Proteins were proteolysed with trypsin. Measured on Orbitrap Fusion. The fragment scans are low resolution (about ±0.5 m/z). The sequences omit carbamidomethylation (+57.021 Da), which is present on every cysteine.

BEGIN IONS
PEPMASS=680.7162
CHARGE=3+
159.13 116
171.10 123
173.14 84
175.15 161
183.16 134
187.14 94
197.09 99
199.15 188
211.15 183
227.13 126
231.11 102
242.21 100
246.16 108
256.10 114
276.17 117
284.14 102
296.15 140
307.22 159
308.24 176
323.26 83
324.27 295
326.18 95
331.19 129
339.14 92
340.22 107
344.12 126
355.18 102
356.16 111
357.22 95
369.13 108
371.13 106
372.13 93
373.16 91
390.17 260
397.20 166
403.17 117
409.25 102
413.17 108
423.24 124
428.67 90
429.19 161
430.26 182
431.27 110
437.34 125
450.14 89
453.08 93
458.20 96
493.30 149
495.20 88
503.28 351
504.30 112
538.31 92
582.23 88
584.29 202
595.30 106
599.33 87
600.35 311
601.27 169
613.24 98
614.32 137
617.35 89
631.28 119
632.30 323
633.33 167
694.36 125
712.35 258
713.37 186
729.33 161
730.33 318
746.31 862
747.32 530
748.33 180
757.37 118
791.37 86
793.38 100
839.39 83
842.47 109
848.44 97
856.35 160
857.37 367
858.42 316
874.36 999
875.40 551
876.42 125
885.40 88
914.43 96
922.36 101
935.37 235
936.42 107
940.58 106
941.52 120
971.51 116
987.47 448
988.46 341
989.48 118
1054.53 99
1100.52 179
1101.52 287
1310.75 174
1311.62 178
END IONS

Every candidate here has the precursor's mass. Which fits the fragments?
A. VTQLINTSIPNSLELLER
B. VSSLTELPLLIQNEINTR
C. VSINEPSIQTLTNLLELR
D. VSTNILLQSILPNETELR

Result: B, VSSLTELPLLIQNEINTR.

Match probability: 99%
Assignments: 874.36: y7+, 746.31: y6+, 875.40: y7+ M+1, 747.32: y6+ M+1, 987.47: y8+, 857.37: y7-NH3+, 503.28: y4+, 988.46: y8+ M+1, 632.30: y5+, 730.33: b7+, 390.17: y3+, 712.35: y12++ or b7-H2O+, 1100.52: y9+, 1311.62: y11+ M+1, 1310.75: y11+, 633.33: y5+ M+1, 175.15: y1+, 729.33: y6-NH3+, 856.35: y7-H2O+, 276.17: y2+, 971.51: y17++, 256.10: b3-H2O+, 504.30: y4+ M+1, 369.13: b4-H2O+, 940.58: b9+, 187.14: b2+, 617.35: b6+